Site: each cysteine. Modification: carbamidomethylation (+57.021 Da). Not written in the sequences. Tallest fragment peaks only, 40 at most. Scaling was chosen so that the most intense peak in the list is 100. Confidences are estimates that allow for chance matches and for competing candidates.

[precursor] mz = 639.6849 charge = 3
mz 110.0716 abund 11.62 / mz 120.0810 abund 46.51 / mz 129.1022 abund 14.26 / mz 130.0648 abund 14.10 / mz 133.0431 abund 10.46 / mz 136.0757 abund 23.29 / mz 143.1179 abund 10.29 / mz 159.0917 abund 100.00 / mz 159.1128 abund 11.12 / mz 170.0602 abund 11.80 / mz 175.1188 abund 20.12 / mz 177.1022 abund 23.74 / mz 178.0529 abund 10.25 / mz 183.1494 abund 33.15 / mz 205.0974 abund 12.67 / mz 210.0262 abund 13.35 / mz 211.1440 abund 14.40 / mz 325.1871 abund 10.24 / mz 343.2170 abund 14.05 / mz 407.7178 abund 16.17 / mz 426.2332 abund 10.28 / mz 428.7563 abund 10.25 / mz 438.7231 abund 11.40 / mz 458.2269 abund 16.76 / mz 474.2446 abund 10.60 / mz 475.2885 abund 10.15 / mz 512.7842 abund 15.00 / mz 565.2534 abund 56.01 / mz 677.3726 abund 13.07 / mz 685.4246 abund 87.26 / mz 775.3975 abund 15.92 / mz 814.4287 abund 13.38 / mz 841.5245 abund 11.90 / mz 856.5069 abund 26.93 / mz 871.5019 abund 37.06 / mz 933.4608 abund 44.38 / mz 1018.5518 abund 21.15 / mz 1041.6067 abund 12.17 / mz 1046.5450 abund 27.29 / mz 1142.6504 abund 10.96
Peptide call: RFTCPLTGIWPINTLK (0.90)
Modified residues: only the fixed ones; Calculated monoisotopic mass: 1916.0342 Da; Precursor error: -0.7 ppm; Bond coverage: 7 of 15; Organism: Felis catus; Neutral mass: 1916.033 Da; Order not shown by the fragments: R1-C4, P5-L6, P11-I12, N13-K16
Interpreted peaks:
mz 110.0716 abund 11.62 (?) / mz 120.0810 abund 46.51 (immonium F) / mz 129.1022 abund 14.26 (y1-H2O) / mz 130.0648 abund 14.10 (?) / mz 133.0431 abund 10.46 (immonium C(cam)) / mz 136.0757 abund 23.29 (?) / mz 143.1179 abund 10.29 (?) / mz 159.0917 abund 100.00 (immonium W) / mz 159.1128 abund 11.12 (?) / mz 170.0602 abund 11.80 (?) / mz 175.1188 abund 20.12 (?) / mz 177.1022 abund 23.74 (?) / mz 178.0529 abund 10.25 (?) / mz 183.1494 abund 33.15 (int PL-CO) / mz 205.0974 abund 12.67 (?) / mz 210.0262 abund 13.35 (?) / mz 211.1440 abund 14.40 (int PL) / mz 325.1871 abund 10.24 (int PIN) / mz 343.2170 abund 14.05 (y6 2+) / mz 407.7178 abund 16.17 (?) / mz 426.2332 abund 10.28 (int PINT) / mz 428.7563 abund 10.25 (?) / mz 438.7231 abund 11.40 (b7 2+) / mz 458.2269 abund 16.76 (b8-H2O 2+) / mz 474.2446 abund 10.60 (?) / mz 475.2885 abund 10.15 (y4) / mz 512.7842 abund 15.00 (?) / mz 565.2534 abund 56.01 (b4) / mz 677.3726 abund 13.07 (?) / mz 685.4246 abund 87.26 (y6) / mz 775.3975 abund 15.92 (b6) / mz 814.4287 abund 13.38 (?) / mz 841.5245 abund 11.90 (?) / mz 856.5069 abund 26.93 (?) / mz 871.5019 abund 37.06 (y7) / mz 933.4608 abund 44.38 (b8) / mz 1018.5518 abund 21.15 (a9) / mz 1041.6067 abund 12.17 (y9) / mz 1046.5450 abund 27.29 (b9) / mz 1142.6504 abund 10.96 (y10)

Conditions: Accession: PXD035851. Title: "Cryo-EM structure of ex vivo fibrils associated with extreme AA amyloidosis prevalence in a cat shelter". Taxonomy: Felis catus. Recorded for this sample: strain: domestic short hair; material: kidney; health: AA amyloidosis with renal failure; setting: animal shelter. Proteins were cut into peptides with trypsin. Precursors were fragmented using HCD; instrument: Q Exactive.